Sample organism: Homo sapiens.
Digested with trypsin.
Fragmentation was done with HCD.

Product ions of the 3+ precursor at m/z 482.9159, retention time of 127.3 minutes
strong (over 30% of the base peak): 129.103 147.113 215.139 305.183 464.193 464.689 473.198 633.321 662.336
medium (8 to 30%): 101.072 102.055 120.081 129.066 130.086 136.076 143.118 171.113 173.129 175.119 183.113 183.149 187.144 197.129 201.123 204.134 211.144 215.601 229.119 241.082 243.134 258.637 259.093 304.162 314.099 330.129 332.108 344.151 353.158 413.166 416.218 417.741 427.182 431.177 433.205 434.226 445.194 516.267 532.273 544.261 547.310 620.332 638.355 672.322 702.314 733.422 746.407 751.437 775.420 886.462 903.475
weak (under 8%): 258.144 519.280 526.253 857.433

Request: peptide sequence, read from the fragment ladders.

Neutral precursor mass: 1445.726 Da, from m/z 482.9159 at charge 3+.

Series: y; read from: C-terminus; start: water plus a proton (19.018):
y1 147.113: +128.095 = K
y2 204.134: +57.021 = G
y3 305.183: +101.049 = T
y4 434.226: +129.043 = E
y5 547.310: +113.084 = L/I
y6 662.336: +115.026 = D
y7 775.420: +113.084 = L/I
y8 903.475: +128.055 = Q
Mass difference, last y ion to MH+: 543.26 = a gap, not read here

From the N-terminus, the b series, with one proton (1.007) as its origin:
b? 330.129: +329.122 = a gap, not read here
b? 431.177: +101.048 = T
b? 544.261: +113.084 = L/I
b? 672.322: +128.061 = Q

What the steps support is <329.122>TLQLDLETGK; they leave the rest open. Leu and Ile weigh the same, so both are written L.

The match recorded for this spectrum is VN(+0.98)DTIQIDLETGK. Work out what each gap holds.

329.122 = VN(+0.98)D (calculated 329.122)
The peptide's calculated mass is 1445.725 Da.

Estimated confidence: 99%
Explained peaks: 662.336 = y6+, 305.183 = y3+, 147.113 = y1+, 129.103 = y1-H2O+, 775.420 = y7+, 101.072 = imm Q, 102.055 = imm E, 547.310 = y5+, 314.099 = int(N(+0.98)DT-H2O), 434.226 = y4+, 130.086 = y1-NH3+, 332.108 = int(N(+0.98)DT), 204.134 = y2+, 431.177 = b4+, 413.166 = b4-H2O+, 672.322 = b6+, 445.194 = int(N(+0.98)DTI), 416.218 = y4-H2O+, 330.129 = b3+, 544.261 = b5+, 516.267 = a5+, 903.475 = y8+, 526.253 = b5-H2O+